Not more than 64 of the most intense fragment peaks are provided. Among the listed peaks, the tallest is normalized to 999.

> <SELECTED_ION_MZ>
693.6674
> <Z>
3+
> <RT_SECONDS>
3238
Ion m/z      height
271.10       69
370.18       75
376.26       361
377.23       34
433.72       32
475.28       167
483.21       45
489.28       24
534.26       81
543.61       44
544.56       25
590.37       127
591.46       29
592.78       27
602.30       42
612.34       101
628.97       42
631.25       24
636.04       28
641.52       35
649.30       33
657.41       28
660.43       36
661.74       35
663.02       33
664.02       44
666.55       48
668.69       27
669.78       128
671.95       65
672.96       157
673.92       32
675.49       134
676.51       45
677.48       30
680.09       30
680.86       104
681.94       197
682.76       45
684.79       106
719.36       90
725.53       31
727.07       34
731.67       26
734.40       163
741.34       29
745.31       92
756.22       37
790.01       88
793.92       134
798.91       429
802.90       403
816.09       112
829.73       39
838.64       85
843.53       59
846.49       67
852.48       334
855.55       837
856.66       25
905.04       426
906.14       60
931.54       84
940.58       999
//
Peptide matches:
- AQAVLEEDHYGM(+15.99)EDVK(+229.16) (near certain)
Mods: oxidation on M12 and a TMT 6/10/11-plex tag on K16 | Molecular formula: C86[13C]4H140N21[15N]O32S | Calculated monoisotopic mass: 2077.9829 Da | Precursor error: -1.2 ppm | Explained intensity: 72% | Bond coverage: 10 of 15 | Protein match: Lon protease homolog, mitochondrial (LONP1, P36776) | Measured neutral mass: 2077.980 Da
Annotation:
y1 +K(+229.16): 376.26
y2 +V: 475.28
y3 +D: 590.37
y4 +E: 719.36
y9++: 669.78
y10++ +E: 734.40
y11++ +E: 798.91
y12++ +L: 855.55
y13++ +V: 905.04
y14++ +A: 940.58
b3 +AQA: 271.10
b4 +V: 370.18
b5 +L: 483.21
b7 +EE: 741.34
b12++: 680.86
b13++ +E: 745.31
b14++ +D: 802.90
b15++ +V: 852.48
y11-H2O++: 790.01
y14-H2O++: 931.54
b14-H2O++: 793.92
b6 or y8++: 612.34
y1 13C: 377.23
y3 13C: 591.46

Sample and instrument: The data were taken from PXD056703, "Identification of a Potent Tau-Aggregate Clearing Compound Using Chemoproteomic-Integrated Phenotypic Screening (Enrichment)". Source species: Homo sapiens. Recorded for this sample: strain: SH-SY5Y; material: cell lysate; extract: streptavidin enrichment of probe-labelled proteins. Cleaved with trypsin. MS instrument: Orbitrap Fusion Lumos | fragmentation: CID. Fragments were measured at unit resolution, so match them within 0.5 m/z.